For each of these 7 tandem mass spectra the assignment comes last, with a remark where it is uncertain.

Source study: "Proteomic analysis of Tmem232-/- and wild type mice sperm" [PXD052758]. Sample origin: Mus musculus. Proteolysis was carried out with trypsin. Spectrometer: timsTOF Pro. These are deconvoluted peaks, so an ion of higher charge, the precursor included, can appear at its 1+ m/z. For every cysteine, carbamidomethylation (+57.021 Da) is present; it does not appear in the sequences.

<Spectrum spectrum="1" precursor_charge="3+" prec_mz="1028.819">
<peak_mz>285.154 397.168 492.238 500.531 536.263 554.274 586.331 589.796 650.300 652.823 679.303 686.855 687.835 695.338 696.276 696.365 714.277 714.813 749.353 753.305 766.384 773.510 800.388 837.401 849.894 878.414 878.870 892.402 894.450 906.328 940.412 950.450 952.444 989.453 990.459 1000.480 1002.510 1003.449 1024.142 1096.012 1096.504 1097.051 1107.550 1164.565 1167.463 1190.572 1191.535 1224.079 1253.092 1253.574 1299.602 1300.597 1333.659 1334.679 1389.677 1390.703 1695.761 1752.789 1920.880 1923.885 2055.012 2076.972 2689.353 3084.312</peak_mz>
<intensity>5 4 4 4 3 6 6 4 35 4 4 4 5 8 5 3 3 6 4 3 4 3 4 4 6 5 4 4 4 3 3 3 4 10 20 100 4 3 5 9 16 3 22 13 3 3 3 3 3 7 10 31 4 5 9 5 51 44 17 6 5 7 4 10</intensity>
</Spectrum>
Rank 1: GPQGLQGQQGGVGPAGPP(ox)GEP(ox)GEP(ox)GPM(ox)GPIGSR, 30% or GPQGLQGQQGGVGPAGPP(ox)GEP(ox)GEP(ox)GP(ox)MGPIGSR, 5% or anything else, 65%
The fragments leave the site open.
Annotated peaks under the best match:
* 285.154 = y6-NH3^2+
* 492.238 = y10-NH3^2+
* 586.331 = y6
* 650.300 = y13^2+
* 714.813 = y14^2+
* 749.353 = b8-NH3
* 766.384 = b8
* 894.450 = b9
* 952.444 = y20-NH3^2+
* 989.453 = y21^2+
* 990.459 = b11-H2O
* 1000.480 = y10
* 1096.012 = y24^2+
* 1107.550 = b12
* 1164.565 = b13
* 1224.079 = y26^2+
* 1299.602 = y13
* 1389.677 = b16
* 1695.761 = y17
* 1752.789 = y18
* 1920.880 = y20
* 2076.972 = y22

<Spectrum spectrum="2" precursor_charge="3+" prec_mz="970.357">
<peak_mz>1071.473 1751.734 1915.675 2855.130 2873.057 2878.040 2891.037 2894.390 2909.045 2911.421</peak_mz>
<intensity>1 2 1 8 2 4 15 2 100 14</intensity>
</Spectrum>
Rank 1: GKDPCEEECP(ox)GSSMGYMSQSAQYEK with a calcium ion in place of two protons (+37.947 Da); the site is not settled, 35% or anything else, 65%
Annotated peaks:
* 1071.473 = y9

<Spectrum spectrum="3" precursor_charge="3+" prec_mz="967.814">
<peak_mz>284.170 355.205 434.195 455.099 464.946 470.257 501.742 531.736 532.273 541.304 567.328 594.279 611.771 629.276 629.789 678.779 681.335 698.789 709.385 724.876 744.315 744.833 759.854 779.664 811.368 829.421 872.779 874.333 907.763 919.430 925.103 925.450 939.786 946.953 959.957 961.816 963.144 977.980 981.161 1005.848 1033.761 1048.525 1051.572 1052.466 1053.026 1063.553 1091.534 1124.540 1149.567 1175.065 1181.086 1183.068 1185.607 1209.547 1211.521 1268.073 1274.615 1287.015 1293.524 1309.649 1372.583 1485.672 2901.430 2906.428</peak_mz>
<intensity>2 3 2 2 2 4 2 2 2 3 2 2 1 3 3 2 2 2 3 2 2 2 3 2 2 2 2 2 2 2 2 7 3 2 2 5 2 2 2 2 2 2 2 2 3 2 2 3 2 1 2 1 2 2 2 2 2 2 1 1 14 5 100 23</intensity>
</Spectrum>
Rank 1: VADALANAAGHLDDLPGALSALSDLHAHK with a potassium ion in place of a proton (+37.956 Da) (unlocalised), 40% or anything else, 60%
Annotated peaks:
* 284.170 = y2
* 355.205 = y3
* 470.257 = b5
* 541.304 = b6
* 629.276 = b13^2+
* 811.368 = b17-H2O^2+
* 946.953 = b20-H2O^2+
* 961.816 = p-H2O^3+
* 1053.026 = y20^2+
* 1091.534 = b23^2+
* 1181.086 = y23^2+
* 1309.649 = b27^2+
* 1372.583 = b14
* 1485.672 = b15
* 2901.430 = p

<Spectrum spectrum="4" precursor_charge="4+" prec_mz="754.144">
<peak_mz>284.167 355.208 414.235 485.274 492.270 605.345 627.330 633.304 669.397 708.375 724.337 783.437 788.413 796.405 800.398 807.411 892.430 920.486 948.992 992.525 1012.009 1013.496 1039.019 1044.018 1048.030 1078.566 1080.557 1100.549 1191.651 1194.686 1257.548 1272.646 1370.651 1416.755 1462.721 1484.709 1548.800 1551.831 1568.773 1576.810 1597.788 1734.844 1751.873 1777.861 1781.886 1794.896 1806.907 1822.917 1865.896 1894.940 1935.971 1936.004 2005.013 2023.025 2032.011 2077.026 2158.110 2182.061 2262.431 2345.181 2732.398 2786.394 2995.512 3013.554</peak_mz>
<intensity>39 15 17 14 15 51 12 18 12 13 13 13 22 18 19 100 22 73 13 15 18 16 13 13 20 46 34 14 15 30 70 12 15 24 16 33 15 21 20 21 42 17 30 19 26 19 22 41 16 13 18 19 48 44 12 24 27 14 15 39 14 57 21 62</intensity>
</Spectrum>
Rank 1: KVADALANAAGHLDDLPGALSALSDLHAHK with a sodium ion in place of a proton (+21.982 Da) (unlocalised), 90%
Annotated peaks:
* 284.167 = y2
* 355.208 = y3
* 414.235 = b4
* 485.274 = b5
* 492.270 = y4
* 605.345 = y5
* 669.397 = b7
* 783.437 = b8
* 807.411 = y7
* 920.486 = y8
* 1012.009 = b21^2+
* 1039.019 = b22-NH3^2+
* 1078.566 = y10
* 1080.557 = y21^2+
* 1191.651 = y11
* 1416.755 = y14
* 1484.709 = b15
* 1597.788 = b16
* 1734.844 = b18-NH3
* 1751.873 = b18
* 1781.886 = y17
* 1822.917 = b19
* 1894.940 = y18
* 1936.004 = b20
* 2005.013 = b21-H2O
* 2023.025 = b21
* 2032.011 = y19
* 2077.026 = b22-NH3
* 2345.181 = y23
* 2786.394 = y28
* 3013.554 = p

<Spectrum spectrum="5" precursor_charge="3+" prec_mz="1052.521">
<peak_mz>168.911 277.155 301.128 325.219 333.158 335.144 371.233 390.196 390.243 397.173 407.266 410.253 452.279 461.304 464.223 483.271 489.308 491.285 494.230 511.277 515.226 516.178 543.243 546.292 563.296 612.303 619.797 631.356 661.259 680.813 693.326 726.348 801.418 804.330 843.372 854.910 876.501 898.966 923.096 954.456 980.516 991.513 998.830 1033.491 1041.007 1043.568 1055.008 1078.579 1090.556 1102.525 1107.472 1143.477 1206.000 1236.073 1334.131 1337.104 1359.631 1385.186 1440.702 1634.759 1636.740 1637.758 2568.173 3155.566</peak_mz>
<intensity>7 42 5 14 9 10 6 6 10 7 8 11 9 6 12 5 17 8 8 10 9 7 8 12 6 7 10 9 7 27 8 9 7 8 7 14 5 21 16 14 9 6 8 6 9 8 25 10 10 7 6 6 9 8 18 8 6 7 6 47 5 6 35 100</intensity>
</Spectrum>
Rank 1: YLIVVTD(-h2o)GHPLEGYKEPCGGLEDAVNEAK, 15% or YLIVVT(-h2o)DGHPLEGYKEPCGGLEDAVNEAK, 15% or anything else, 70%
The fragments leave the site open.
Annotated peaks under the best match:
* 277.155 = b2
* 390.243 = b3
* 489.308 = b4
* 515.226 = int KEPC
* 898.966 = b16^2+
* 980.516 = b9
* 1102.525 = y11
* 1334.131 = y25^2+
* 1359.631 = y13
* 2568.173 = y24

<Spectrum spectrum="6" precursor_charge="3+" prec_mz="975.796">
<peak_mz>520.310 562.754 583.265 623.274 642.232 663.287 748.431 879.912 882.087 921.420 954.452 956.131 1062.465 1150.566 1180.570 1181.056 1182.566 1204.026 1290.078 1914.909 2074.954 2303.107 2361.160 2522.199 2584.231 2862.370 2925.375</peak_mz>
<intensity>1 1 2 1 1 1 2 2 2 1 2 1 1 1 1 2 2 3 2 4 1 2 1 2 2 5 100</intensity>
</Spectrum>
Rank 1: GPEGPQGPPGHVGPP(ox)GPDECEILDIIM(ox)K, 35% or anything else, 65%
Annotated peaks:
* 520.310 = y4
* 623.274 = b7
* 748.431 = y6
* 879.912 = y15^2+
* 954.452 = p-CH4SO^3+
* 1150.566 = y9
* 1180.570 = y22^2+
* 1914.909 = y17
* 2303.107 = y21
* 2925.375 = p

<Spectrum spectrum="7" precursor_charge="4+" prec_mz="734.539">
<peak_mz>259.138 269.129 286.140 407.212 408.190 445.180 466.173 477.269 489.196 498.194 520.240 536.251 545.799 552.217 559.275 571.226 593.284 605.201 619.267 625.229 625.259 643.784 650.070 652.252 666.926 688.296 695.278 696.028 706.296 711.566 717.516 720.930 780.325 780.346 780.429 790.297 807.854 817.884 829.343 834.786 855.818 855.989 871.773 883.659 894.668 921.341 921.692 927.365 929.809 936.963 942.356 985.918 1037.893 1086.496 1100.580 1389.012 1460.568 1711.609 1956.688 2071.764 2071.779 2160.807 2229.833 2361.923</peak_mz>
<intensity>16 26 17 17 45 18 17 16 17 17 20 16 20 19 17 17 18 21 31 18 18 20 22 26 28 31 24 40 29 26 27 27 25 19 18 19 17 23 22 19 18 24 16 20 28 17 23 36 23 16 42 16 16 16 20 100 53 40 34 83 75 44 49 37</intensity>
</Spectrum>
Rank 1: ASPTSDFASPTYDLISSGCCQDETCK and a calcium ion in place of two protons (+37.947 Da), position not fixed by the fragments, 40% or anything else, 60%
Annotated peaks:
* 286.140 = int SPT
* 408.190 = y3
* 619.267 = int PTSDFA
* 652.252 = y5
* 688.296 = b7-H2O
* 706.296 = b7
* 780.325 = y6
* 855.818 = y14^2+
* 1389.012 = y24^2+
* 1956.688 = y16-H2O
* 2071.764 = y17
* 2229.833 = y19